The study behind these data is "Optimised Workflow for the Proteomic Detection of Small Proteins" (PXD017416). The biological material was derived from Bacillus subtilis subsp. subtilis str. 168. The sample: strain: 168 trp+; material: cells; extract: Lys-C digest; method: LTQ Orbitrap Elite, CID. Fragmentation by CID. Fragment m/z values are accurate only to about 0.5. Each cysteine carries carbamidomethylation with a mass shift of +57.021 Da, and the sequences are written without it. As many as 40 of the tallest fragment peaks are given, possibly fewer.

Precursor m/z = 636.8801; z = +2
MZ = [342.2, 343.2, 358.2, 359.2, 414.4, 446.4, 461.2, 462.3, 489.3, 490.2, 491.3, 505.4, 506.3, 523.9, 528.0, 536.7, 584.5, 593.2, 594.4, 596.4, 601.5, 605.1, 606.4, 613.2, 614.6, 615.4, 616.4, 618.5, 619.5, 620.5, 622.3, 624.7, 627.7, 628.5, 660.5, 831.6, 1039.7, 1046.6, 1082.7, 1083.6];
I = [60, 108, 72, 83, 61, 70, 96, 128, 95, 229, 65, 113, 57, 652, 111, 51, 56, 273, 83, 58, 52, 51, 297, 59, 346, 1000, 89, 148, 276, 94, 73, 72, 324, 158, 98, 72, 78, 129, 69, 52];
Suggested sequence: LSQLK[Carbamyl]DVLVSK
Est. probability: 0.80
Lower-ranked matches: LSQLKDVLVSK[Carbamyl] (prob. 0.05)
Protein: Nucleotide-binding protein BSU11020 (yitK, O06746)
Species: Bacillus subtilis
Fragment assignments for the leading candidate:
m/z 446.4: y(4)
m/z 528.0: y(9)-H2O++
m/z 596.4: b(5)-NH3
m/z 627.7: precursor-H2O++
m/z 660.5: y(6)
m/z 831.6: y(7)
m/z 1039.7: b(9)